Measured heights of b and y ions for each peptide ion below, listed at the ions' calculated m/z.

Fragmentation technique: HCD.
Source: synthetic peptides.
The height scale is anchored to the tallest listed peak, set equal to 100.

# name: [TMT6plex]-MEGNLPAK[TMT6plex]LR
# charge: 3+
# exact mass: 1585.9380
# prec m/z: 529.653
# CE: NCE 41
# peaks
661.318  100 (b4+)
175.119  48 (y1+)
813.551  45 (y5+)
547.275  34 (b3+)
774.402  26 (b5+)
490.253  24 (b2+)
361.211  20 (b1+)
407.279  19 (y5++)
549.353  16 (y8++)
613.875  15 (y9++)
650.378  12 (b8++)
1097.699  8 (y8+)
1226.742  7 (y9+)
288.203  6 (y2+)
463.821  6 (y6++)
926.635  5 (y6+)
942.492  4 (b7+)
323.234  2 (y3++)
520.843  2 (y7++)
645.461  2 (y3+)
871.455  2 (b6+)
1040.678  2 (y7+)
END

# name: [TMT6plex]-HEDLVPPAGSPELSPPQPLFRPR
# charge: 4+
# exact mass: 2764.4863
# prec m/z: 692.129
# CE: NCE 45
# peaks
611.299  100 (b3+)
724.383  32 (b4+)
306.153  25 (b3++)
367.229  18 (b1+)
175.119  15 (y1+)
785.478  10 (y6+)
554.325  9 (y9++)
823.451  8 (b5+)
272.172  7 (y2+)
1107.642  7 (y9+)
767.430  6 (y13++)
1010.589  5 (y8+)
923.502  4 (y17++)
393.243  3 (y6++)
505.798  3 (y8++)
597.841  3 (y10++)
1194.674  3 (y10+)
184.118  2 (b1++)
248.639  2 (b2++)
362.695  2 (b4++)
654.383  2 (y11++)
718.904  2 (y12++)
839.457  2 (y15++)
874.976  2 (y16++)
913.537  2 (y7+)
1039.541  2 (b18++)
1135.618  2 (y21++)
428.273  1 (y3+)
575.341  1 (y4+)
972.029  1 (y18++)
1307.758  1 (y11+)
END

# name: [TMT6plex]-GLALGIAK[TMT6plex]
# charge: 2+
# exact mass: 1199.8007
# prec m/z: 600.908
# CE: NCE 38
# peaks
471.313  100 (b3+)
617.418  87 (y4+)
447.313  73 (y2+)
400.276  71 (b2+)
641.418  64 (b5+)
584.397  59 (b4+)
376.276  55 (y1+)
287.192  43 (b1+)
730.502  40 (y5+)
754.502  40 (b6+)
801.540  35 (y6+)
560.397  21 (y3+)
825.540  21 (b7+)
914.624  8 (y7+)
401.273  7 (y6++)
END

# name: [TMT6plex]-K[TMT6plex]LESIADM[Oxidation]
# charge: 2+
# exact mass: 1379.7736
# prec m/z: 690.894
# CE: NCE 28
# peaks
608.371  100 (b7++)
550.858  26 (b6++)
515.339  22 (b5++)
166.053  10 (y1+)
281.080  10 (y2+)
458.797  10 (b4++)
352.117  6 (y3+)
1029.671  4 (b5+)
587.428  3 (b1+)
1100.708  3 (b6+)
829.555  2 (b3+)
916.587  2 (b4+)
1215.735  2 (b7+)
465.201  1 (y4+)
700.512  1 (b2+)
END